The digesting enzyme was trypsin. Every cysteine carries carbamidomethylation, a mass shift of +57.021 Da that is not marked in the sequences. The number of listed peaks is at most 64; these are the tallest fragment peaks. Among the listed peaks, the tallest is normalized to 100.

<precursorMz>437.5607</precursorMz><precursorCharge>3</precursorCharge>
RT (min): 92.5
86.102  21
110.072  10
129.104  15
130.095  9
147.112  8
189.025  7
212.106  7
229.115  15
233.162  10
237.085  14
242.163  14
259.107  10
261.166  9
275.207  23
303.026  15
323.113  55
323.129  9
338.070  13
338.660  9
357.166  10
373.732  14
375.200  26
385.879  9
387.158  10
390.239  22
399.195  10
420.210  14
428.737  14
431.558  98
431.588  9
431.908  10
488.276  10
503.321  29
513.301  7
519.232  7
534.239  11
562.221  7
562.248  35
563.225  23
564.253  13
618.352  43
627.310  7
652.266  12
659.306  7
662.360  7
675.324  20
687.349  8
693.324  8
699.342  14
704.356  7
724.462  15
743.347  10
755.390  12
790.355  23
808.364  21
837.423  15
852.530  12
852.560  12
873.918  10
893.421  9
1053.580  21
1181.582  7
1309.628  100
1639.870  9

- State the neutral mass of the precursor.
  1309.660 Da = 3 × (m/z − 1.00728).

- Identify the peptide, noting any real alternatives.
  * EQHANLDLDKK 99%

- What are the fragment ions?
  147.112 is y1; 275.207 is y2; 390.239 is y3; 503.321 is y4; 618.352 is y5; 1053.580 is y9; 693.324 is b6; 808.364 is b7; 129.104 is y1-H2O; 562.248 is b5-H2O; 563.225 is b5-NH3; 675.324 is b6-H2O; 338.660 is b6-NH3++; 790.355 is b7-H2O; 431.558 is prec-H2O+++; 110.072 is imm H

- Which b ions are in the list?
  b6 and b7.

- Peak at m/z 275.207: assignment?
  m/z 275.207 = y2; the last 2 residues (KK), charge 1+.

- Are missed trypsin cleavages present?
  1 in total, after K10.

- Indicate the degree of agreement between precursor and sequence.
  Against the calculated m/z of 437.5615, the error is -1.8 ppm.